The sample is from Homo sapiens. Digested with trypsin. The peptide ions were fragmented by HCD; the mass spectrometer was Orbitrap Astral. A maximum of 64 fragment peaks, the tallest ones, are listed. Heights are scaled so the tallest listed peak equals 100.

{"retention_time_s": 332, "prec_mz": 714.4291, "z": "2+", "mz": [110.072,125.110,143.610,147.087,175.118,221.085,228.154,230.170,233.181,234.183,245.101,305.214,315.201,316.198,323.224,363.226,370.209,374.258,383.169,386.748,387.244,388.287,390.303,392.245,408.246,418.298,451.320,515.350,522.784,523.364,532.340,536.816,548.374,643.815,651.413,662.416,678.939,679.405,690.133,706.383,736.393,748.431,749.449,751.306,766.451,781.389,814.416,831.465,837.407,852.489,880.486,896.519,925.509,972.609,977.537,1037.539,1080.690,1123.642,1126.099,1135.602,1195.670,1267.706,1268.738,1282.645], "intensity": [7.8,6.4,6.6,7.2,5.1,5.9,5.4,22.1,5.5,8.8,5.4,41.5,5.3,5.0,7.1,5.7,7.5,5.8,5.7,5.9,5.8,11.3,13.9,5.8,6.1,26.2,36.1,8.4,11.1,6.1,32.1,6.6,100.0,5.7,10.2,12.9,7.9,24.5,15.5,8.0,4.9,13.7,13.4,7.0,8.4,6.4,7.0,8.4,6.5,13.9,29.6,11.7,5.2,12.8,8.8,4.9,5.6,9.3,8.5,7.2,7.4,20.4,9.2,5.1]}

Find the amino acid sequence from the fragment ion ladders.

The precursor m/z of 714.4291 at charge 2+ translates to a neutral mass of 1426.844 Da.

y-ion ladder, read starting at the C-terminus, from H2O plus a proton (19.018):
y1 451.320: +432.302 = K(+304.21)
y2 548.374: +97.054 = P
y3 662.416: +114.042 = N
y4 749.449: +87.033 = S
y5 896.519: +147.070 = F
From the last y ion to the whole peptide (MH+): 531.33 = possibly A + R, or L/I + N, or Q + V, after taking off the terminal +304.21

We read the b series from the N-terminus, starting from a proton (1.007):
b1 418.298: +417.291 = L/I with the terminal +304.21
b2 532.340: +114.042 = N
b3 679.405: +147.065 = F
b5 880.486: +201.081 = possibly N + S
b6 977.537: +97.051 = P
What remains between the final b ion and the whole peptide (MH+, less water)? 432.30 = K(+304.21)

The spectrum matches (tmtpro)-INFSNPK(tmtpro), whose calculated mass is 1426.843 Da. The mass differences alone cannot distinguish L from I.

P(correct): 99%
Peak assignments: 548.374 is y2, 305.214 is tag ion, 451.320 is y1, 532.340 is b2, 880.486 is b5, 418.298 is b1, 679.405 is b3, 390.303 is a1, 852.489 is a5, 748.431 is b4-H2O, 749.449 is y4, 662.416 is y3, 896.519 is y5, 651.413 is a3, 977.537 is b6